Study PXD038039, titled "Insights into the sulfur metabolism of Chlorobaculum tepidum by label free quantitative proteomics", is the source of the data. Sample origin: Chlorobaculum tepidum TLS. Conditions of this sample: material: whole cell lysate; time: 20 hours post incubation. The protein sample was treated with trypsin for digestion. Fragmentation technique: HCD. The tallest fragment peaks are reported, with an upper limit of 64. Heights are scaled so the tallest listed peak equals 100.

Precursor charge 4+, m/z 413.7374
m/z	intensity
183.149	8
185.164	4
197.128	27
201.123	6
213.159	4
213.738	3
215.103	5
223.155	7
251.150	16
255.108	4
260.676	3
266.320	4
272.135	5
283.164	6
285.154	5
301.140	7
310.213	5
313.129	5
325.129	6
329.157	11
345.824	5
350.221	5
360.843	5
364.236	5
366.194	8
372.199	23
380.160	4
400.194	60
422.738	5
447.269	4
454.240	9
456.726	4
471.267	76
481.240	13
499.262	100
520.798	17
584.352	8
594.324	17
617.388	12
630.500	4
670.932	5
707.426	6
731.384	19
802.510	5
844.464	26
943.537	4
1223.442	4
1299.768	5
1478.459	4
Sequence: RDGAVLPVLHLNGYK
How sure: 99%
Modified residues: none; Chemical formula: C75H122N22O20; Calculated mass: 1650.9206 Da; Precursor error: -0.0 ppm; Bonds covered: 10 of 14; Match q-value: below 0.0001; Protein match: Probable phosphoketolase (CT1524, Q8KCA0); Species: Chlorobaculum tepidum; Precursor neutral mass: 1650.920 Da; Order taken from the database: R1-D2, N12-K15
Ion assignments:
internal VL-CO	185.16
internal PV	197.13
internal VL	213.16
internal LH-CO	223.16
internal LH	251.15
b2-NH3	255.11
b2	272.14
internal LNG	285.15
internal VLP	310.21
b3	329.16
internal VLH	350.22
internal LHL	364.24
y6++	366.19
a4	372.20
b4	400.19
y7++	422.74
internal PVLH	447.27
a5	471.27
y4	481.24
b5	499.26
y9++	520.80
y5	594.32
y6	731.38
y7	844.46
y8	943.54